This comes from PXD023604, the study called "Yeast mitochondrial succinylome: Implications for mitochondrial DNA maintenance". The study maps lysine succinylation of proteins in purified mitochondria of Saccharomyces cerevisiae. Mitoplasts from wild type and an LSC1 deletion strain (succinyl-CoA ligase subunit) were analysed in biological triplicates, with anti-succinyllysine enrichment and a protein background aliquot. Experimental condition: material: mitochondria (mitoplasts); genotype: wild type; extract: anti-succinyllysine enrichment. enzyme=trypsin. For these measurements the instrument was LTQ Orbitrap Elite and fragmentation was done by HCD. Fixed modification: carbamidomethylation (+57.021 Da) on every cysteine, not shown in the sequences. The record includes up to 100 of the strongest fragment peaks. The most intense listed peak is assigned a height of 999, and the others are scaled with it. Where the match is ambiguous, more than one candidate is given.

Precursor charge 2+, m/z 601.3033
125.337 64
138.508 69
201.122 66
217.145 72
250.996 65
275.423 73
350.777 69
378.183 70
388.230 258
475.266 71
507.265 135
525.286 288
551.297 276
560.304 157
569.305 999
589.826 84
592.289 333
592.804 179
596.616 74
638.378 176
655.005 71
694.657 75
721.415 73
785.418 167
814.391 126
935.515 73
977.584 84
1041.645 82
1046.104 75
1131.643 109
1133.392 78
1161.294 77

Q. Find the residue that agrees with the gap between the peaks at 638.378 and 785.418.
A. The residue mass of methionine (M) with oxidation is 147.035, which matches the gap of 147.040.

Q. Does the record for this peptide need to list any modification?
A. Yes, record succinylation on K3 and oxidation on M4.

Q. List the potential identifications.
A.
* STK[Succinyl]M[Oxidation]IHGGVR (99%)

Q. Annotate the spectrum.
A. 569.31 (precursor-CH4SO²⁺); 592.29 (precursor-H2O²⁺); 525.29 (y5); 388.23 (y4); 592.80 (precursor-NH3²⁺); 638.38 (y6); 785.42 (y7); 507.27 (y8²⁺); 814.39 (b6); 721.42 (y7-CH4SO); 475.27 (y8-CH4SO²⁺)

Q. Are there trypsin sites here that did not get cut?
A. Missed cleavages: none.

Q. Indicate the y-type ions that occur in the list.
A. y4, y5, y6, y7 and y8.